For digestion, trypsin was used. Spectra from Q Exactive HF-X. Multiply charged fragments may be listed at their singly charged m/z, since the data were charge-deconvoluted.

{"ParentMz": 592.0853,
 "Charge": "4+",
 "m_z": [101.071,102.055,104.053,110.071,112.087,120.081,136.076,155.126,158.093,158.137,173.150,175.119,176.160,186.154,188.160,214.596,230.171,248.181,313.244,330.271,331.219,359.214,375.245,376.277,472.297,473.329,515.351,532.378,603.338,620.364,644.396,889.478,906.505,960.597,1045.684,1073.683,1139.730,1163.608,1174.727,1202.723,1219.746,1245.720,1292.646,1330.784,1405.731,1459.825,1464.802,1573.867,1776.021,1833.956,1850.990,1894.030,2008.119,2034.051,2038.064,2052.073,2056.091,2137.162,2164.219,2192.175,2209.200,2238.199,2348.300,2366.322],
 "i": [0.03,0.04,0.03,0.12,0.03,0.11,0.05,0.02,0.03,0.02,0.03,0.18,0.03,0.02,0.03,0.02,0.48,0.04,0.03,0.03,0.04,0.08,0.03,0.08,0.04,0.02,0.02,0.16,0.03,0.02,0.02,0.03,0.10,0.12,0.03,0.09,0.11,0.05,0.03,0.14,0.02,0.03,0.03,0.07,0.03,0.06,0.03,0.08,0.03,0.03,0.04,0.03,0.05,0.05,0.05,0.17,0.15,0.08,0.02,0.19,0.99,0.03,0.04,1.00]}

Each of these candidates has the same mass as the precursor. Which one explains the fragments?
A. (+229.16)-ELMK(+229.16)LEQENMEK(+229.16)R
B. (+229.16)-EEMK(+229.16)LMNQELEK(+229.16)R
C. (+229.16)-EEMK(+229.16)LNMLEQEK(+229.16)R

(+229.16)-ELMK(+229.16)LEQENMEK(+229.16)R, choice A. b and y ions matched in the spectrum: 17 for A, 5 for B and 5 for C.

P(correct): 0.99
Ion assignments:
intact tag: 230.171
y1: 175.119
y2: 532.378
b6: 1202.723
b4: 960.597
y5: 906.505
b5: 1073.683
b1: 359.214
b9: 1573.867
b7: 1330.784
b8: 1459.825
y7: 1163.608
imm. E: 102.055
b2: 472.297
imm. M: 104.053
y9: 1405.731
b11: 1833.956
a5: 1045.684
imm. R-NH3: 112.087
y8: 1292.646
y11: 1894.030
a6: 1174.727
b3: 603.338
y1-NH3: 158.093
imm. Q: 101.071
y5-NH3: 889.478
y2-NH3: 515.351
y3-NH3: 644.396